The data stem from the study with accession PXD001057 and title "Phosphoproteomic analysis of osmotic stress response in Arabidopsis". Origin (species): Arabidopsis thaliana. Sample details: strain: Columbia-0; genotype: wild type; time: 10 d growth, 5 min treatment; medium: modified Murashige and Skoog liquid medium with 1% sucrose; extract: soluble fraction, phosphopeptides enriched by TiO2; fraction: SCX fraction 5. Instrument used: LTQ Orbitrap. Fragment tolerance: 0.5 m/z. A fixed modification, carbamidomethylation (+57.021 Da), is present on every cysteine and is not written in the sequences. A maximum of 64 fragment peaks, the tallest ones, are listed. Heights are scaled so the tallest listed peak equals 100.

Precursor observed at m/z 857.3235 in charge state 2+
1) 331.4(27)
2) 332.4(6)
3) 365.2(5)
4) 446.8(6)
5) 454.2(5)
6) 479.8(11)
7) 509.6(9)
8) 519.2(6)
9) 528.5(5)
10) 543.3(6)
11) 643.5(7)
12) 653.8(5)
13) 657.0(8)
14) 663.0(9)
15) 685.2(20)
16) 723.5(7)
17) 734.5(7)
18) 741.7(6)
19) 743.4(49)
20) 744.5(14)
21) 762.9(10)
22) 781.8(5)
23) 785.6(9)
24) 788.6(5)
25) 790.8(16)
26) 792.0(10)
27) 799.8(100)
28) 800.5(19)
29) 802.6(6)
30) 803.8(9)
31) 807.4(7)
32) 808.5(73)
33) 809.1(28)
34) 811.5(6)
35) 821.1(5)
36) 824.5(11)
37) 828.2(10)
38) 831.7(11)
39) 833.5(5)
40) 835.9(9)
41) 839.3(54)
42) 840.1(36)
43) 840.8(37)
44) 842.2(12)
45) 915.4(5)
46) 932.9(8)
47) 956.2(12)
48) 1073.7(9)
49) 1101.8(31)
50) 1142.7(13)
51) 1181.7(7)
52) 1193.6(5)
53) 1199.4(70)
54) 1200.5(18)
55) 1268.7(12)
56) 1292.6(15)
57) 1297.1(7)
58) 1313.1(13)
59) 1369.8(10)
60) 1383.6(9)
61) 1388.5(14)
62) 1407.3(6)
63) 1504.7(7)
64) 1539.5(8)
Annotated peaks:
331.4	y3
842.2	y7
956.2	y8
1142.7	y10
1199.4	y11
657.0	y12++
1369.8	y13
1268.7	b12
1383.6	b13
1539.5	b15
824.5	y7-H2O
1101.8	y11-H3PO4
1181.7	y11-H2O
808.5	prec-H3PO4++
1200.5	y11 M+1
Interpretation: NDN[Deamidated]GIGGENS[Phospho]NDDGVR, probability 0.75; or N[Deamidated]DNGIGGENS[Phospho]NDDGVR, probability 0.20
The doubt is over which residue is modified.
Taxon: Arabidopsis thaliana